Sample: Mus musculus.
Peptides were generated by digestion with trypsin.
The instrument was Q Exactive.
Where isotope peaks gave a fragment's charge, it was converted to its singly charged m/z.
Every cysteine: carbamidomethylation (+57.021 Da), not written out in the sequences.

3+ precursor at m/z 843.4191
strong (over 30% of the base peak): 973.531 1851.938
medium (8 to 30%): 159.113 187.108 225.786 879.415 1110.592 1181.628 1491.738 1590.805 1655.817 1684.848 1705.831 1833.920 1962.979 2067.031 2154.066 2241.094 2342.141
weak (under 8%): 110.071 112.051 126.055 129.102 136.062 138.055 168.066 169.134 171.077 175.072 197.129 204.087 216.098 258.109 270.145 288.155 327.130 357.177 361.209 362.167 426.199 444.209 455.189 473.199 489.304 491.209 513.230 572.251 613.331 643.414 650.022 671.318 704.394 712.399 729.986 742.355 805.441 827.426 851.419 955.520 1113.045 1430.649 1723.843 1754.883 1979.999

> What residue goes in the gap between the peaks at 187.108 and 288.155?
The gap is 101.047, which matches threonine (T), residue mass 101.048.

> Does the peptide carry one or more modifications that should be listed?
No, none to report.

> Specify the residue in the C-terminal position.
K (lysine).

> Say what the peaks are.
  361.209 y3 +VDK
  489.304 y4 +K
  704.394 y6 +NT
  805.441 y7 +T
  973.531 y9 +PA
  1110.592 y10 +H
  1181.628 y11 +A
  1655.817 y15
  1754.883 y16 +V
  1851.938 y17 +P
  1979.999 y18 +Q
  2067.031 y19 +S
  2154.066 y20 +S
  2241.094 y21 +S
  2342.141 y22 +T
  187.108 b2 +SV
  288.155 b3 +T
  129.102 y1-H2O
  955.520 y9-H2O
  1833.920 y17-H2O
  1962.979 y18-NH3
  270.145 b3-H2O
  357.177 b4-H2O
  444.209 b5-H2O
  159.113 a2
  169.134 int PV-CO
  175.072 int SS
  197.129 int PV
  216.098 int SQ
  572.251 int PVTCN
  613.331 int PATNTK
  671.318 int PVTCNV
  110.071 imm H

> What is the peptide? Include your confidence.
SVTSSSQPVTCNVAHPATNTKVDK (99%)

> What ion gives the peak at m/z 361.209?
The m/z 361.209 peak is y3, meaning the last 3 residues (VDK), charge 1+.

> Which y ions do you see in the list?
y3, y4, y6, y7, y9, y10, y11, y15, y16, y17, y18, y19, y20, y21 and y22.

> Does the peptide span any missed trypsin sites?
1 skipped, after K21.